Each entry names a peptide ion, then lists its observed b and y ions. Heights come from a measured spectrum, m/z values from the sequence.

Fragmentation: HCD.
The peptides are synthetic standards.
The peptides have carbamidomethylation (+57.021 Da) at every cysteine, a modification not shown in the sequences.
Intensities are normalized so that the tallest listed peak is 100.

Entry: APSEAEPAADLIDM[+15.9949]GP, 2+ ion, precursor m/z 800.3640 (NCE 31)
116.071 <66> y1, 173.092 <100> y2, 256.129 <30> b3, 320.127 <37> y3, 385.172 <43> b4,
435.154 <40> y4, 456.209 <27> b5, 548.238 <16> y5, 585.251 <79> b6, 682.304 <21> b7,
753.341 <27> b8, 939.405 <77> b10, 1015.477 <19> y10, 1052.490 <57> b11, 1280.600 <22> b13

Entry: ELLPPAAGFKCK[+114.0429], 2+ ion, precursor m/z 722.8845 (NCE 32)
243.134 <21> b2, 261.156 <5> y1, 356.218 <2> b3, 421.186 <3> y2, 496.753 <16> y8²⁺,
545.279 <100> y9²⁺, 549.281 <4> y3, 601.821 <2> y10²⁺, 696.350 <2> y4, 753.371 <7> y5,
824.408 <8> y6, 895.445 <6> y7, 992.498 <22> y8, 1089.551 <30> y9

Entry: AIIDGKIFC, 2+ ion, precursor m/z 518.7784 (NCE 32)
179.048 <35> y1, 185.128 <74> b2, 298.213 <3> b3, 326.117 <27> y2, 413.239 <2> b4,
426.718 <6> y7²⁺, 439.201 <9> y3, 567.296 <8> y4, 598.356 <3> b6, 624.317 <55> y5,
711.440 <5> b7, 739.344 <100> y6, 852.428 <88> y7, 858.508 <2> b8